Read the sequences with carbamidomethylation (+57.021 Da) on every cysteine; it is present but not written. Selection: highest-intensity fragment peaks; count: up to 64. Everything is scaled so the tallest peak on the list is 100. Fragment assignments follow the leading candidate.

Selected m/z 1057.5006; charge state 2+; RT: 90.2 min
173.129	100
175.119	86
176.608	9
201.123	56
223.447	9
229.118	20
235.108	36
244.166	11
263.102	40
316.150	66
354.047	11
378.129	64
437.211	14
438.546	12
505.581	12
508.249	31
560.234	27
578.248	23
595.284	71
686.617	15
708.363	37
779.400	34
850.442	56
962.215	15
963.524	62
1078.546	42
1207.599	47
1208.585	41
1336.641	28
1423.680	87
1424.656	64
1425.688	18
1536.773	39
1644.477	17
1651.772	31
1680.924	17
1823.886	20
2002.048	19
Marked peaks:
- y1 +R, 175.119
- y3 +FD, 437.211
- y4 +A, 508.249
- y5 +S, 595.284
- y6 +I, 708.363
- y7 +A, 779.400
- y8 +A, 850.442
- y9 +I, 963.524
- y10 +D, 1078.546
- y11 +E, 1207.599
- y12 +E, 1336.641
- y13 +S, 1423.680
- y14 +L, 1536.773
- y15 +D, 1651.772
- b2 +SI, 201.123
- b3 +D, 316.150
- b5 +FD, 578.248
- b5-H2O, 560.234
- a2, 173.129
- ID internal, 229.118
- DF-CO internal, 235.108
- DF internal, 263.102
- DFD internal, 378.129
Peptide call: SIDFDLSEEDIAAISAFDR - 0.99
Molecular formula: C92H140N22O35
Theoretical neutral mass: 2112.9851 Da
Error: +0.7 ppm
Backbone bonds with an ion: 16 of 18
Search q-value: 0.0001
Species: Madurella mycetomatis

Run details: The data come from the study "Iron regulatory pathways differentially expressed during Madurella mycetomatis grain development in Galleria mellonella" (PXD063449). The sample originates from Madurella mycetomatis. Conditions of this sample: strain: MM55; material: mycelia; treatment: iron limitation; time: 7 days; medium: iron-deplete yeast nitrogen base with glucose and glutamine, pH 6.5; extract: SDS lysate, FASP tryptic digest. The digest was prepared with trypsin. The fragmentation method was HCD, and the measurements were made on Q Exactive.